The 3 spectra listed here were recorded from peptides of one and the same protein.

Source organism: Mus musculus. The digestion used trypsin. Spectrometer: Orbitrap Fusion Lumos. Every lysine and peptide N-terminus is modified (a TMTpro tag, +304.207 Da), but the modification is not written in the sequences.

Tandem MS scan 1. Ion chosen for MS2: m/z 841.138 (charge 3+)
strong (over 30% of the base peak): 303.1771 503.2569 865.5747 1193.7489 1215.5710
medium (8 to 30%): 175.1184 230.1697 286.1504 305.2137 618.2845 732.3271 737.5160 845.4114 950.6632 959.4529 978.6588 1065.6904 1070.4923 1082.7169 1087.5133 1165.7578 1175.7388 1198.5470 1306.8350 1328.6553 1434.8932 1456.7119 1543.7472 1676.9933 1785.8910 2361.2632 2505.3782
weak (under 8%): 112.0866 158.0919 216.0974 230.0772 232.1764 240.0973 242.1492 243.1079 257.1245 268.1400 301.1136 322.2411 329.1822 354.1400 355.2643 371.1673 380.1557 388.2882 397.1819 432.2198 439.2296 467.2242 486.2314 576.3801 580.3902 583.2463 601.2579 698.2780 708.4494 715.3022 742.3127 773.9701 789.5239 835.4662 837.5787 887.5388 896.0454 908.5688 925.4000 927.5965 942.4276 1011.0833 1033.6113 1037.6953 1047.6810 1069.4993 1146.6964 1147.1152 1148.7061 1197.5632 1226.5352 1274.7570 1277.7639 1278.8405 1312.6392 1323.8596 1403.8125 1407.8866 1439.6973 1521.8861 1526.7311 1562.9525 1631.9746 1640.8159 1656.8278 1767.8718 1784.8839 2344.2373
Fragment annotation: [(175.12, "y1 +R"), (303.18, "y2 +Q"), (432.22, "y3 +E"), (503.26, "y4 +A"), (618.28, "y5 +D"), (732.33, "y6 +N"), (845.41, "y7 +I"), (959.45, "y8 +N"), (1087.51, "y9 +Q"), (1215.57, "y10 +Q"), (1328.66, "y11 +I"), (1456.71, "y12 +Q"), (1543.75, "y13 +S"), (1656.83, "y14 +I"), (1784.88, "y15 +Q"), (737.52, "b1 +K"), (865.57, "b2 +Q"), (978.66, "b3 +I"), (1065.69, "b4 +S"), (1193.75, "b5 +Q"), (1306.84, "b6 +I"), (1434.89, "b7 +Q"), (1562.95, "b8 +Q"), (1676.99, "b9 +N"), (158.09, "y1-NH3"), (286.15, "y2-NH3"), (486.23, "y4-NH3"), (601.26, "y5-NH3"), (715.30, "y6-NH3"), (942.43, "y8-NH3"), (1069.50, "y9-H2O"), (1070.49, "y9-NH3"), (1197.56, "y10-H2O"), (1198.55, "y10-NH3"), (1439.70, "y12-NH3"), (1526.73, "y13-NH3"), (1767.87, "y15-NH3"), (1047.68, "b4-H2O"), (1175.74, "b5-H2O"), (837.58, "a2"), (950.66, "a3"), (1037.70, "a4"), (1165.76, "a5"), (1278.84, "a6"), (835.47, "precursor-NH3^3+"), (216.10, "int(SQ)"), (230.08, "int(ND)"), (242.15, "int(QI)"), (243.11, "int(QN)"), (257.12, "int(QQ)"), (301.11, "int(NDA)"), (329.18, "int(QIS)"), (371.17, "int(QQN)"), (112.09, "immonium R-NH3"), (305.21, "whole tag")]
Candidate: KQISQIQQNINDAEQR [0.99]

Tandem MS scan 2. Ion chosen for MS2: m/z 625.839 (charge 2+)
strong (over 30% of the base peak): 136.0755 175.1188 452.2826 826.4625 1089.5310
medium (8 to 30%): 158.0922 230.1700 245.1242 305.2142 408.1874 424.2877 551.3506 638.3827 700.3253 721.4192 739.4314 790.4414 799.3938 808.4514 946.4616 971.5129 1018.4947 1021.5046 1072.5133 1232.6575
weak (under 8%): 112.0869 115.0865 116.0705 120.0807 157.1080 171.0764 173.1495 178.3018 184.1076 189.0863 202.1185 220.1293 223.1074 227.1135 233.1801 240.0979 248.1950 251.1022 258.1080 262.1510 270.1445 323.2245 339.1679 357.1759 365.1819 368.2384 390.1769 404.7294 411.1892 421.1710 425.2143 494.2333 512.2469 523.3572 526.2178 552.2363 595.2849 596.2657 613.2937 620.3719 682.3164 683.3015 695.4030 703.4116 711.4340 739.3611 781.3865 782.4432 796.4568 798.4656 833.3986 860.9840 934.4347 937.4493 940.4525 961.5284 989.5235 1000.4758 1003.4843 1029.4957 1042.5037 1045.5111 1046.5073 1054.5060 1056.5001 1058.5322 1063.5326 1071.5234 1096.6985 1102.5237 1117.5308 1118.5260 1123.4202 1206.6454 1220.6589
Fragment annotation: [(175.12, "y1 +R"), (262.15, "y2 +S"), (425.21, "y3 +Y"), (512.25, "y4 +S"), (613.29, "y5 +T"), (700.33, "y6 +S"), (799.39, "y7 +V"), (452.28, "b1 +F"), (551.35, "b2 +V"), (638.38, "b3 +S"), (739.43, "b4 +T"), (826.46, "b5 +S"), (989.52, "b6 +Y"), (157.11, "y1-H2O"), (158.09, "y1-NH3"), (245.12, "y2-NH3"), (408.19, "y3-NH3"), (494.23, "y4-H2O"), (595.28, "y5-H2O"), (596.27, "y5-NH3"), (682.32, "y6-H2O"), (683.30, "y6-NH3"), (781.39, "y7-H2O"), (620.37, "b3-H2O"), (721.42, "b4-H2O"), (808.45, "b5-H2O"), (971.51, "b6-H2O"), (424.29, "a1"), (523.36, "a2"), (711.43, "a4"), (798.47, "a5"), (961.53, "a6"), (171.08, "int(ST-H2O)"), (189.09, "int(ST)"), (223.11, "int(SY-CO)"), (251.10, "int(SY)"), (112.09, "immonium R-NH3"), (120.08, "immonium F"), (136.08, "immonium Y"), (305.21, "whole tag")]
Candidate: FVSTSYSR [0.99]

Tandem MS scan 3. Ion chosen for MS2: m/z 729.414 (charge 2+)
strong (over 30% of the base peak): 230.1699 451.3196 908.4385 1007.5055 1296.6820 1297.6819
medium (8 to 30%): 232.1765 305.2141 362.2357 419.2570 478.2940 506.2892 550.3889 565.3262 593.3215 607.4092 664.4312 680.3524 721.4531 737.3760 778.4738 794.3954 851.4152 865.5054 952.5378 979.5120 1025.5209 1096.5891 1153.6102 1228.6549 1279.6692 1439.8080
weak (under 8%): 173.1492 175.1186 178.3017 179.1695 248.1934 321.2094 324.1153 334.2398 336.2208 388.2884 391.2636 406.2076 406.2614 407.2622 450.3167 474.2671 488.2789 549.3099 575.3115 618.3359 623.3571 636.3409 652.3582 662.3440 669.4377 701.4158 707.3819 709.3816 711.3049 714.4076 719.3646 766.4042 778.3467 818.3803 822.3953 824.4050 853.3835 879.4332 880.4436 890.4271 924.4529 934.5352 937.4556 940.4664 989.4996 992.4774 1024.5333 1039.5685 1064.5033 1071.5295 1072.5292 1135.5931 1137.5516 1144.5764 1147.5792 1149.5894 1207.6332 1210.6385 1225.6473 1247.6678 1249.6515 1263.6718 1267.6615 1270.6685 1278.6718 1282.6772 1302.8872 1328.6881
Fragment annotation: [(451.32, "y1 +K"), (550.39, "y2 +V"), (607.41, "y3 +G"), (664.43, "y4 +G"), (721.45, "y5 +G"), (778.47, "y6 +G"), (865.51, "y7 +S"), (952.54, "y8 +S"), (1039.57, "y9 +S"), (1096.59, "y10 +G"), (362.24, "b1 +G"), (419.26, "b2 +G"), (506.29, "b3 +S"), (593.32, "b4 +S"), (680.35, "b5 +S"), (737.38, "b6 +G"), (794.40, "b7 +G"), (851.42, "b8 +G"), (908.44, "b9 +G"), (1007.51, "b10 +V"), (934.54, "y8-H2O"), (488.28, "b3-H2O"), (575.31, "b4-H2O"), (662.34, "b5-H2O"), (719.36, "b6-H2O"), (890.43, "b9-H2O"), (989.50, "b10-H2O"), (334.24, "a1"), (391.26, "a2"), (478.29, "a3"), (565.33, "a4"), (652.36, "a5"), (709.38, "a6"), (766.40, "a7"), (880.44, "a9"), (979.51, "a10"), (305.21, "whole tag")]
Candidate: GGSSSGGGGVK [0.99]

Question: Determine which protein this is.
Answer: Keratin, type II cytoskeletal 1 (Krt1, P04104).

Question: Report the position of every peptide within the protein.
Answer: KQISQIQQNINDAEQR (425-440), GGSSSGGGGVK (608-618), FVSTSYSR (627-634).

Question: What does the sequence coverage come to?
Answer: 35 of its 637 residues (5%).